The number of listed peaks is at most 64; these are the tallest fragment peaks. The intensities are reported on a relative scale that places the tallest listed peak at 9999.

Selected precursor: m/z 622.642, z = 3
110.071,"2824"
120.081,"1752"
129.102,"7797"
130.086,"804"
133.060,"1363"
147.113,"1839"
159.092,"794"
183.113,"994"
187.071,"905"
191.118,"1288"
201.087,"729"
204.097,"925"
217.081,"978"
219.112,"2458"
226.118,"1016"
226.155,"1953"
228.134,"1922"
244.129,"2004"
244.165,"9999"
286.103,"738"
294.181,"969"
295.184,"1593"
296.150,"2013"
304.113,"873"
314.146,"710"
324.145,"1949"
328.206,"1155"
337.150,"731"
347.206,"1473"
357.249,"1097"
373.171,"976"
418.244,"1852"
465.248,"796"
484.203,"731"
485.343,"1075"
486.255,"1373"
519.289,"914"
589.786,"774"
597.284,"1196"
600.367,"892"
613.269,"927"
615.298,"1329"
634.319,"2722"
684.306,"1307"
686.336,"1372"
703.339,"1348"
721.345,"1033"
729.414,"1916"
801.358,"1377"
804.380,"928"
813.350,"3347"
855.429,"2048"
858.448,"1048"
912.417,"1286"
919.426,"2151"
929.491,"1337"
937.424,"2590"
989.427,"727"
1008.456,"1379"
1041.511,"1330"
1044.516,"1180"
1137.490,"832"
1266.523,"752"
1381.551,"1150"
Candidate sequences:
1) KAFATDSTDAEEDKIPK | 99%
Molecular formula: C80H128N20O31 | Theoretical neutral mass: 1864.9054 Da | Backbone bonds with an ion: 14 of 16 | Protein: S-arrestin (SAG, P10523) | Position in protein: 154-170 | Species: Homo sapiens
Fragment annotation:
imm(F): 120.081
y1-H2O: 129.102
y1-NH3: 130.086
y1: 147.113
b2-NH3: 183.113
internal-DA: 187.071
internal-AF-CO: 191.118
internal-AE: 201.087
internal-TD: 217.081
internal-AF: 219.112
y2-H2O: 226.155
internal-DK: 244.129
y2: 244.165
internal-TDS-H2O: 286.103
internal-TDS: 304.113
b3: 347.206
y3: 357.249
internal-EDK: 373.171
b4: 418.244
y8++: 465.248
y4: 485.343
internal-EDKI: 486.255
b5: 519.289
y5: 600.367
b6: 634.319
b7-H2O: 703.339
b7: 721.345
y6: 729.414
b8-H2O: 804.380
y7: 858.448
b9-H2O: 919.426
y8: 929.491
b9: 937.424
b10: 1008.456
y9: 1044.516
b11: 1137.490
b12: 1266.523
b13: 1381.551

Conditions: Sample: Homo sapiens. The sample: clinical group: histologically normal; time: adult; material: retina; extract: basic reversed-phase peptide fractionation; method: basic reversed-phase fractionation, LTQ Orbitrap Elite; fraction: 16. Tandem mass spectra were obtained by HCD.